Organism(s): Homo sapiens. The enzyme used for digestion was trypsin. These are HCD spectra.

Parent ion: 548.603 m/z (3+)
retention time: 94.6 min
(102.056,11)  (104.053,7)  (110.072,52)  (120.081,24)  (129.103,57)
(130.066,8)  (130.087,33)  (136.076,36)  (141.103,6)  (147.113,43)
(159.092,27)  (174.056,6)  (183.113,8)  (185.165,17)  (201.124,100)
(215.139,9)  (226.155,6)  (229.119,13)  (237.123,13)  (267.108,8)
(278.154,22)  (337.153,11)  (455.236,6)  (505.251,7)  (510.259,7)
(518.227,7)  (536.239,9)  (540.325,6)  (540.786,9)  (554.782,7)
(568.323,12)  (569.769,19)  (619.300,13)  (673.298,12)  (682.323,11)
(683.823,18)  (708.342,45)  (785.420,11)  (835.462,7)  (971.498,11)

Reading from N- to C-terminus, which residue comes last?
That is lysine (K).

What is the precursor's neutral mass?
Take the m/z, subtract 1.00728, multiply what remains by 3, and you get 1642.787 Da.

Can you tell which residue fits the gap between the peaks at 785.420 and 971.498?
Here the gap is 186.078, a match for tryptophan (W) with its residue mass of 186.079.

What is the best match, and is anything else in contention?
DLTERGLWHEEMK
ID confidence: firm, 99%
Alternatives: none in contention

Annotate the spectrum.
102.056 = E immonium, 104.053 = M immonium, 110.072 = H immonium, 129.103 = y1-H2O+, 130.087 = y1-NH3+, 147.113 = y1+, 159.092 = W immonium, 201.124 = a2+, 215.139 = int LT, 229.119 = b2+, 267.108 = int HE, 278.154 = y2+, 337.153 = y5++, 510.259 = y12+++, 518.227 = y4-H2O+, 536.239 = y4+, 554.782 = b9++, 619.300 = b10++, 673.298 = y5+, 683.823 = b11++, 708.342 = y11++, 785.420 = b7+, 971.498 = b8+